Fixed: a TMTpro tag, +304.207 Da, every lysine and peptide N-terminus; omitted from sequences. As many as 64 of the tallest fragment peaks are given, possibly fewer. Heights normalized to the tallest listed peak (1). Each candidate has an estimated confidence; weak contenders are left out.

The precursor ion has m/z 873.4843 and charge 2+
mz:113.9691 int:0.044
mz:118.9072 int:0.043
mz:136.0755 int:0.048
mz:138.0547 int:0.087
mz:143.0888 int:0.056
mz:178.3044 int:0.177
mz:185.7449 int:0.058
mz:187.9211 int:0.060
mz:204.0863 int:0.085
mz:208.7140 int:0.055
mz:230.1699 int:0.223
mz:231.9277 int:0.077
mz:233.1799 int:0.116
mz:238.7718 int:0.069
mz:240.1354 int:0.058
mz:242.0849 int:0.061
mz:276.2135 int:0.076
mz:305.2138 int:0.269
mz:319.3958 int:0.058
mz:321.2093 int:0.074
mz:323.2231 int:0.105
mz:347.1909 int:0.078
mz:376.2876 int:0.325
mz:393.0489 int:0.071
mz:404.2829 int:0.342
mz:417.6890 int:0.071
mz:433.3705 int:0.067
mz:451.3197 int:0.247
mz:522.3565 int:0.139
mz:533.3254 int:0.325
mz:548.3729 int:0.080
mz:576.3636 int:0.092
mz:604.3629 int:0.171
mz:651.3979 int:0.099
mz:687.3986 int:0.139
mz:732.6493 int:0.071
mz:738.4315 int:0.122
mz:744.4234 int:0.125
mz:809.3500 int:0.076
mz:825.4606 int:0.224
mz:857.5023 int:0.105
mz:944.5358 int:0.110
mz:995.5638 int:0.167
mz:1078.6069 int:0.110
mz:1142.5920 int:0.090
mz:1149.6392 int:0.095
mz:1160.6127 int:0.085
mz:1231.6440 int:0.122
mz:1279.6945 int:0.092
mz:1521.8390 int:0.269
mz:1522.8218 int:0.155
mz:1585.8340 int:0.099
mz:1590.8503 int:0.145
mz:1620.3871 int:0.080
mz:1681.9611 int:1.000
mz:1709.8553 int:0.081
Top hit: VEAM[Oxidation]GISSEAK
Chance of being right: 99%
Mods: oxidation on M4
Error: +0.8 ppm
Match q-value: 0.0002
Source protein: Titin (Ttn, A2ASS6)
Taxon: Mus musculus
Neutral mass: 1744.954 Da
Stretches of unproven order: G5-I6
Annotation: 451.3197 y1 | 522.3565 y2 | 651.3979 y3 | 738.4315 y4 | 825.4606 y5 | 995.5638 y7 | 404.2829 b1 | 533.3254 b2 | 604.3629 b3 | 1078.6069 y8-CH4SO | 1149.6392 y9-CH4SO | 687.3986 b4-CH4SO | 744.4234 b5-CH4SO | 857.5023 b6-CH4SO | 944.5358 b7-CH4SO | 1160.6127 b9-CH4SO | 1231.6440 b10-CH4SO | 376.2876 a1 | 576.3636 a3 | 305.2138 cleaved tag

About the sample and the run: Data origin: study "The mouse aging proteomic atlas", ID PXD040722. organism=Mus musculus. Sample conditions: strain: C57BL/6J; genotype: wild type; mixed in run: ages 6, 15, 24 and 30 months. Cleavage enzyme: trypsin. What were the spectra measured on? Orbitrap Fusion Lumos.